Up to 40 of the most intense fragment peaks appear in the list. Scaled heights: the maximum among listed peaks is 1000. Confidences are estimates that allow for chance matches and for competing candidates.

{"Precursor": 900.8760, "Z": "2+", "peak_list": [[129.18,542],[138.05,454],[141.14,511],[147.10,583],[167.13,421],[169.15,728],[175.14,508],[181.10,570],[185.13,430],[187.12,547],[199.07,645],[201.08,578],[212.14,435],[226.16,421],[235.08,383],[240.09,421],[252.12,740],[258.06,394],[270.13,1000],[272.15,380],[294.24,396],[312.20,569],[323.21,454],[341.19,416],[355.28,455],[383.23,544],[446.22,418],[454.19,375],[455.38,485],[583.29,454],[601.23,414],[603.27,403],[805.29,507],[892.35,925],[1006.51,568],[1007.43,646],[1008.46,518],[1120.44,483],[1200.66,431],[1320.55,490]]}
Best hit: APTLAELDSSDS[Phospho]EEEK [85%]; or APTLAELDSS[Phospho]DSEEEK [10%]
The fragments leave the site open.
Calculated monoisotopic mass: 1799.7350 Da
Cleavages seen: 6 of 15
Taxon: Mus musculus
Neutral mass: 1799.737 Da
Ions assigned for the first candidate: {"270.13": "b3+", "252.12": "b3-H2O+", "169.15": "b2+", "1007.43": "y9-H3PO4+", "147.10": "y1+", "383.23": "b4+", "129.18": "y1-H2O+", "1008.46": "y9-H3PO4+ 13C", "141.14": "a2+", "805.29": "y7-H3PO4+", "1320.55": "y12-H3PO4+", "1120.44": "y10-H3PO4+", "583.29": "b6+", "603.27": "y5-H3PO4+", "454.19": "b5+"}

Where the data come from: The sample under study is from Mus musculus. Instrument used: Orbitrap Fusion Lumos. Fragments were measured at unit resolution, so match them within 0.5 m/z.